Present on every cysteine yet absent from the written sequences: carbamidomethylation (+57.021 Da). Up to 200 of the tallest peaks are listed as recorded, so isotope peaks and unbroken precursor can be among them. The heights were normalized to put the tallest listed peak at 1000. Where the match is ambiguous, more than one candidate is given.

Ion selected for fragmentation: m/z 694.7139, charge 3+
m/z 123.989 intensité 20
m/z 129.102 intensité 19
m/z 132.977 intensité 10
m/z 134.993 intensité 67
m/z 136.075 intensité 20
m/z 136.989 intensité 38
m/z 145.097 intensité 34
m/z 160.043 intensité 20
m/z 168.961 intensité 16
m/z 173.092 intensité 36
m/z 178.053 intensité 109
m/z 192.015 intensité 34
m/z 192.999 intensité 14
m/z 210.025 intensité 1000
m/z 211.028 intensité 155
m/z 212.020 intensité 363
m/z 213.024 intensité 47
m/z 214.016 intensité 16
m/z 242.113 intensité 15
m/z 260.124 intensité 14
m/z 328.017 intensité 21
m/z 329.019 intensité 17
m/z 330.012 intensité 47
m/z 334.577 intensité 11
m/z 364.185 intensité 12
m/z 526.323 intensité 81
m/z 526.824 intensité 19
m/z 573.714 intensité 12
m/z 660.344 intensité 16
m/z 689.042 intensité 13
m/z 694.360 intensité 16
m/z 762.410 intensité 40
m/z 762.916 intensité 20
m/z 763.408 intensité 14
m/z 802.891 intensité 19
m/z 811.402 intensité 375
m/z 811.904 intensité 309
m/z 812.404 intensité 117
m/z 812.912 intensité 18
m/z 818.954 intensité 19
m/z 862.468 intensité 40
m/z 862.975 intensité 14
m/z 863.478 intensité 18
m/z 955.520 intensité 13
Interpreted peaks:
526.323 → y(9)++
862.468 → y(15)++
762.410 → y(13)++
173.092 → b(2)
145.097 → a(2)
762.916 → y(13)++ isotope
818.954 → y(14)++
526.824 → y(9)++ isotope
863.478 → y(15)++ 2nd isotope
242.113 → b(3)-H2O
260.124 → b(3)
862.975 → y(15)++ isotope
955.520 → y(17)++
689.042 → prec-NH3+++
Likeliest peptide: TASVSINQTEPPKVRLEGR (strong, 90%)
Formula: C88H152N28O30 | Precursor error: -1.5 ppm | Matched intensity: 11% | Order not fixed by the main ion series: T1-A2, N7-E10, P11-R19

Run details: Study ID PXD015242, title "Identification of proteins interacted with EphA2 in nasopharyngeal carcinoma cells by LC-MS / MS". Taxonomy: Homo sapiens. Proteins were proteolysed with trypsin. Acquired on Q Exactive with HCD.